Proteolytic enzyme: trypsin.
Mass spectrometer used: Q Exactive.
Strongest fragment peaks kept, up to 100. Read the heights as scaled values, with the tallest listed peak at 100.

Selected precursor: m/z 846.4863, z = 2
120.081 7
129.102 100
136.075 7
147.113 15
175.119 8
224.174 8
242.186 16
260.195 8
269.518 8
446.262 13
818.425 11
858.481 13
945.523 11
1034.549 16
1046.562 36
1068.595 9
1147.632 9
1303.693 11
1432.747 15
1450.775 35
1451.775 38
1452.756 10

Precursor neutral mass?
In daltons, 1690.958, from (m/z − 1.00728) × 2.

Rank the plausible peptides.
KLFGSITSAEIVDAIK
Match confidence: very strong
Could also be: none found

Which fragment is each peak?
  147.11 y1
  260.20 y2
  446.26 y4
  858.48 y8
  945.52 y9
  1046.56 y10
  1303.69 y13
  1450.78 y14
  242.19 b2
  1034.55 b10
  1147.63 b11
  1432.75 b14
  129.10 y1-H2O
  224.17 b2-H2O
  120.08 Imm-F
  1451.78 y14 iso1

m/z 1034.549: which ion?
It is b10 at m/z 1034.549: the first 10 residues (KLFGSITSAE), charge 1+.